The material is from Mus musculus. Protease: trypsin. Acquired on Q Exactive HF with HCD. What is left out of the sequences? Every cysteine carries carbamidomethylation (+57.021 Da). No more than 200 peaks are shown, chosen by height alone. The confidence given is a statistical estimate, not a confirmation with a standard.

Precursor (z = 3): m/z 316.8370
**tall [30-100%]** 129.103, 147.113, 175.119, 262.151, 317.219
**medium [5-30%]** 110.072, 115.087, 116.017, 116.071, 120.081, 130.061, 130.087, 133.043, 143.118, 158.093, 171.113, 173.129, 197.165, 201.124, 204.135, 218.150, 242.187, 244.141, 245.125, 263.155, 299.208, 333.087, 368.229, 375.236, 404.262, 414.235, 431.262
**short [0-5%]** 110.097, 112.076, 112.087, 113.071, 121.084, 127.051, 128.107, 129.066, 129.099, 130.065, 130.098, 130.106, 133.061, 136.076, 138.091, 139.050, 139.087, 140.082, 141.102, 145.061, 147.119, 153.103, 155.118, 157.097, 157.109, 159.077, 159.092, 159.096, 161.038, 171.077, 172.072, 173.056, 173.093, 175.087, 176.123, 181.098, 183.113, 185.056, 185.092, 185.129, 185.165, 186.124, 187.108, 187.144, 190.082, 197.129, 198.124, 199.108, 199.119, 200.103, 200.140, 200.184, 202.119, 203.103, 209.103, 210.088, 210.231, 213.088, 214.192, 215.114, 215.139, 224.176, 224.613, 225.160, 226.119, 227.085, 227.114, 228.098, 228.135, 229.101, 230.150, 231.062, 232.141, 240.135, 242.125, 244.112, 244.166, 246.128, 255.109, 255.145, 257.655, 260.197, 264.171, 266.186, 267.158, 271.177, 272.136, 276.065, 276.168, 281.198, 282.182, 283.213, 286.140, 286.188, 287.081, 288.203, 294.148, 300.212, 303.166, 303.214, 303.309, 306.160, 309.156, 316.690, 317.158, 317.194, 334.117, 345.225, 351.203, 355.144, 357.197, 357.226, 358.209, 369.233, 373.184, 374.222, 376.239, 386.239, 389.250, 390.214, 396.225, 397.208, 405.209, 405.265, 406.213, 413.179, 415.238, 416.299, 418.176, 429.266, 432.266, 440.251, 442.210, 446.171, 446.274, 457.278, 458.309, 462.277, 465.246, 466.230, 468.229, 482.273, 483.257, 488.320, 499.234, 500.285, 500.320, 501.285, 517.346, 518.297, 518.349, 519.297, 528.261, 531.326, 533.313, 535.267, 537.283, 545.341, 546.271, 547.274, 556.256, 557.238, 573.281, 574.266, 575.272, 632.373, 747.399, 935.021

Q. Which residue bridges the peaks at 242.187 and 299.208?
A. Measured gap 57.021 versus residue mass 57.021: a match to glycine (G).

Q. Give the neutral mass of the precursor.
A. 947.489 Da [(m/z − 1.00728) × 3].

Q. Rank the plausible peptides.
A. KLGDCISR, secure, 99%

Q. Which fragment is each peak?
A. immonium R-NH3 (112.087); immonium C(cam) (133.043); b3-H2O^2 (141.102); y1-H2O (157.109); y1-NH3 (158.093); y1-NH3+i (159.096); y1 (175.119); y1+i (176.123); b4-NH3^2 (199.108); a2 (214.192); b2-H2O (224.176); b2-NH3 (225.160); b2 (242.187); y2-H2O (244.141); y2-NH3 (245.125); y2-NH3+i (246.128); y2 (262.151); y2+i (263.155); b3-H2O (281.198); b3-NH3 (282.182); internal LGD (286.140); b3 (299.208); b3+i (300.212); internal GDC (333.087); y3-H2O (357.226); y3-NH3 (358.209); y3 (375.236); y3+i (376.239); a4 (386.239); b4-H2O (396.225); b4-NH3 (397.208); b4 (414.235); b4+i (415.238); internal LGDC (446.171); y4 (535.267); a5 (546.271); a5+i (547.274); b5-H2O (556.256); b5-NH3 (557.238); b5 (574.266); b5+i (575.272)

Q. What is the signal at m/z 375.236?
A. The ion y3 accounts for m/z 375.236: the last 3 residues (ISR), charge 1+.

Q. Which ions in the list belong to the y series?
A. y1, y2, y3 and y4.

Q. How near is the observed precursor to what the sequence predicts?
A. Calculated m/z: 316.8359; error: +3.5 ppm.